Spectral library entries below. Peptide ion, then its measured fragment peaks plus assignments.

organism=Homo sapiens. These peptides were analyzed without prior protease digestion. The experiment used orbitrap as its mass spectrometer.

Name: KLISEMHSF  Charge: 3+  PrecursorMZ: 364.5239
84.0430 = 404 [imm(E-H2O)]
84.0813 = 942 [imm(K-NH3)]
86.0969 = 999 [imm(L/I)]
102.0552 = 581 [imm(E)]
110.0714 = 849 [imm(H)]
120.0810 = 708 [imm(F)]
129.1025 = 880
136.0755 = 143
153.1020 = 132
155.6281 = 116
164.1413 = 147
166.0856 = 133 [y1]
176.9691 = 102
189.0867 = 103
197.1647 = 348
199.0710 = 116
224.1755 = 135 [b2-H2O]
225.0979 = 176 [int(HS)]
225.1592 = 121 [b2-NH3]
242.1865 = 234 [b2]
252.0806 = 143
256.0073 = 190
259.9095 = 229
264.0531 = 412
268.0054 = 129
269.1064 = 742 [int(MH)]
286.0163 = 648
337.2593 = 272 [b3-H2O]
345.9835 = 294
355.2705 = 381 [b3]
356.1394 = 137 [int(MHS)]
372.1675 = 175 [y3-H2O]
380.1386 = 165
390.1762 = 291 [y3]
424.2919 = 319 [b4-H2O]
442.3024 = 174 [b4]
474.9817 = 177
503.2059 = 158 [y4-H2O]
521.2159 = 237 [y4]
632.2479 = 145 [y5-H2O]
How sure: 99%

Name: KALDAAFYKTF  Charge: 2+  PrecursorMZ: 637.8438
101.1078 = 46 [a1]
110.0715 = 38
120.0809 = 230 [imm(F)]
129.1022 = 999
136.0755 = 294 [imm(Y)]
155.1172 = 43
165.0547 = 55
166.0862 = 153 [y1]
171.0920 = 31
182.0810 = 74
183.1125 = 34 [b2-NH3]
185.1281 = 53 [int(AL)]
200.1397 = 42 [b2]
219.0427 = 47
233.1646 = 49
249.1226 = 39 [y2-H2O]
258.1086 = 32 [int(DAA)]
267.1343 = 203 [y2]
292.1655 = 149 [int(YK)]
295.2129 = 38 [b3-H2O]
313.2231 = 37 [b3]
371.1927 = 44 [int(ALDA)]
395.2284 = 80 [y3]
428.2491 = 68 [b4]
499.2852 = 47 [b5]
558.2906 = 38 [y4]
570.3264 = 82 [b6]
717.3918 = 215 [b7]
848.4305 = 40
880.4575 = 305 [b8]
897.4877 = 63
910.4673 = 75
981.5041 = 43
1008.5582 = 118 [b9]
1013.4546 = 71
1021.4863 = 100
1047.5538 = 146
1091.5865 = 59 [b10-H2O]
1109.5996 = 105 [b10]
1146.5922 = 30 [y10]
How sure: 99%

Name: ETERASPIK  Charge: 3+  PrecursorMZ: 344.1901
74.0606 = 66 [y1++]
84.0448 = 217 [imm(E-H2O)]
84.0813 = 223 [imm(K-NH3)]
86.0970 = 167 [imm(L/I)]
102.0553 = 230 [a1]
112.0870 = 83 [imm(R-NH3)]
129.1024 = 236 [y1-H2O]
130.0861 = 244 [y1-NH3]
140.0704 = 172
147.1125 = 418 [y1]
183.1493 = 365 [int(PI-CO)]
185.0912 = 151 [int(SP)]
192.6202 = 44
204.0431 = 45
211.1439 = 155 [int(PI)]
213.0869 = 76 [b2-H2O]
231.0974 = 245 [b2]
240.6132 = 72
260.1965 = 150 [y2]
286.1498 = 51 [int(ER)]
305.6491 = 43
336.2130 = 89 [y6++]
357.2492 = 503 [y3]
400.7344 = 87 [y7++]
426.2082 = 65
444.2177 = 68 [int(ERAS)]
480.2194 = 47
497.3180 = 58
498.2296 = 999 [b4-H2O]
525.3116 = 45
541.2705 = 180
545.2632 = 43
569.2673 = 305 [b5-H2O]
626.3668 = 54
628.3014 = 50
654.3605 = 60
656.2961 = 76 [b6-H2O]
727.4054 = 42
782.4487 = 62 [y7-H2O]
901.5100 = 102 [y8]
How sure: 99%

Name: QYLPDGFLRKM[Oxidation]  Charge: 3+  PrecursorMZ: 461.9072
110.0716 = 91
120.0811 = 679 [imm(F)]
129.1021 = 629
136.0757 = 490 [imm(Y)]
166.0865 = 80
177.1022 = 76
182.0813 = 110
185.0917 = 95 [int(PD-CO)]
201.1243 = 96
213.0864 = 158 [int(PD)]
246.1230 = 164
247.1070 = 221
264.1338 = 85 [a2]
274.1180 = 204 [b2-H2O]
331.0965 = 110
359.0279 = 999
387.2026 = 324 [b3-H2O]
429.0881 = 416
441.7292 = 82 [y7++]
448.2595 = 112
450.2445 = 96 [y3]
499.3378 = 97 [y4-CH4SO]
563.3339 = 256 [y4]
599.2761 = 86 [b5-H2O]
608.2666 = 81
656.2980 = 96 [b6-H2O]
703.4243 = 308 [y6-CH4SO]
723.2924 = 289
767.4174 = 759 [y6]
810.4131 = 150
818.4464 = 132 [y7-CH4SO]
834.3289 = 115
882.4503 = 283 [y7]
915.5015 = 376 [y8-CH4SO]
921.3743 = 141
961.4920 = 168 [y8-H2O]
979.4999 = 929 [y8]
1092.5857 = 130 [y9]
1301.6973 = 125
1365.6960 = 211
How sure: 99%

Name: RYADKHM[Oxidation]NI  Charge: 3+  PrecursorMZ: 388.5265
84.0437 = 121
84.0811 = 199 [imm(K-NH3)]
86.0970 = 999 [imm(L/I)]
102.0552 = 51
110.0713 = 261 [imm(H)]
129.0549 = 60
129.1024 = 149
132.1018 = 118 [y1]
134.0600 = 121
136.0754 = 218 [imm(Y)]
147.0649 = 94
180.0650 = 75
213.0866 = 86
223.0639 = 67
231.1236 = 74
312.8526 = 91
314.8541 = 69
320.1710 = 89 [b2]
345.1562 = 58
360.8266 = 67
371.1826 = 83
386.1969 = 59 [b6++]
484.7385 = 83
506.2357 = 412 [b4]
516.7365 = 95 [b8++]
517.2321 = 144
523.2593 = 50
525.7419 = 66
634.3274 = 111 [b5]
753.3757 = 518 [b6-H2O]
826.4476 = 187
854.4357 = 354
871.4623 = 130
918.4214 = 197 [b7]
923.4371 = 76
951.4421 = 186
969.4509 = 452
986.4740 = 200
1036.5317 = 103
1053.5275 = 86
How sure: 99%

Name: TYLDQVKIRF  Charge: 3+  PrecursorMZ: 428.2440
101.0681 = 178
120.0812 = 69 [imm(F)]
129.1022 = 53
133.0601 = 42
136.0757 = 506 [imm(Y)]
174.0916 = 36
183.1124 = 53
193.0971 = 76
201.1234 = 73 [int(LD-CO)]
219.1129 = 53
229.1190 = 65 [int(LD)]
237.1232 = 999 [a2]
244.0931 = 110 [int(DQ)]
249.1595 = 186 [int(YL-CO)]
265.1182 = 75 [b2]
277.1547 = 36 [int(YL)]
322.1855 = 92 [y2]
357.1771 = 126 [int(LDQ)]
379.7285 = 43
383.1955 = 110
386.7455 = 158
387.2385 = 239 [y6-NH3++]
395.7504 = 64 [y6++]
416.2969 = 47
435.2710 = 218 [y3]
444.7486 = 45 [y7-NH3++]
500.7984 = 26 [y8-H2O++]
515.3683 = 29
517.8031 = 28
563.3662 = 497 [y4]
662.4348 = 420 [y5]
773.4647 = 41 [y6-NH3]
790.4912 = 276 [y6]
853.5252 = 38
871.5350 = 155
888.5012 = 44 [y7-NH3]
905.5223 = 950 [y7]
1018.6099 = 678 [y8]
1181.6671 = 208 [y9]
1282.7142 = 273 [p]
How sure: 99%